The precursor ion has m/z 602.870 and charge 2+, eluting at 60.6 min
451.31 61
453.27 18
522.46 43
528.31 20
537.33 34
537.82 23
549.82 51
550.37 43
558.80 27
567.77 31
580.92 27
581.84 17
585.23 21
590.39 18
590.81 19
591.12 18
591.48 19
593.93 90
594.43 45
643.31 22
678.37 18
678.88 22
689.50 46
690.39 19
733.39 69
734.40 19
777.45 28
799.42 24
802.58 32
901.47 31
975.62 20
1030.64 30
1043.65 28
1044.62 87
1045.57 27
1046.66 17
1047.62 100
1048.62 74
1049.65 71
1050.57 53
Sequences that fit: {"[TMTpro]-TALVLGGNR": 0.90}
Chemical formula: C46[13C]7H94N14[15N]2O15
Calculated mass: 1203.7260 Da
Cleavages seen: 5 of 8
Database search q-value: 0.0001
From protein: 3-oxoacyl-[acyl-carrier protein] reductase (KY5_4568, A0A291QDJ7)
Species: Streptomyces formicae
Precursor neutral mass: 1203.725 Da
Order not shown by the fragments: A2-L3, G6-N8
Peaks accounted for: b3 = 590.39 | precursor-18^2 = 593.93 | b4 = 689.50 | b4 isotope = 690.39 | y8 = 799.42 | b5 = 802.58 | b8 = 1030.64

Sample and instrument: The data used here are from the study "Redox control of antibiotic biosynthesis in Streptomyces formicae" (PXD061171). The sample comes from Streptomyces formicae. Conditions of this sample: material: whole-cell biomass; medium: SFM agar; time: 5 days growth. The sample was digested using trypsin. Run on Orbitrap Eclipse, fragmented with CID. Low-resolution MS/MS; allow 0.5 m/z on fragment masses.